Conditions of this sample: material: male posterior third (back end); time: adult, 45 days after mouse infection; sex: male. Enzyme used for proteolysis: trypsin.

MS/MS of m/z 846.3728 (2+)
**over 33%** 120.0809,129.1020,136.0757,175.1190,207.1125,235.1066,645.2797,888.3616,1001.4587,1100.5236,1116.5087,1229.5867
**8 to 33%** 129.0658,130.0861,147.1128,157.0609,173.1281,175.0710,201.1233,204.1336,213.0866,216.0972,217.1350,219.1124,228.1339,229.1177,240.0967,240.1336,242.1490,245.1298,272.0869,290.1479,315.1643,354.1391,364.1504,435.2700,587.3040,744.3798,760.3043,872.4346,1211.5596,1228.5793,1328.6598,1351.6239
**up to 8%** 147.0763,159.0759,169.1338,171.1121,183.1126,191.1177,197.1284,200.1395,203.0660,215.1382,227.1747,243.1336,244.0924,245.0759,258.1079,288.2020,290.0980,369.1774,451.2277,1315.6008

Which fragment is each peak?
- 1001.4587: y_7
- 136.0757: imm(Y)
- 175.1190: y_1
- 1100.5236: y_8
- 888.3616: y_6
- 645.2797: y_4
- 120.0809: imm(F)
- 760.3043: y_5
- 315.1643: SQV internal
- 175.0710: b_2
- 272.0869: b_3-H2O
- 1228.5793: y_9
- 157.0609: b_2-H2O
- 1211.5596: y_9-NH3
- 290.0980: b_3
- 147.0763: a_2
- 1315.6008: y_10

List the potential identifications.
SSDSSQVIQDFC(+57.02)YR, probability 99%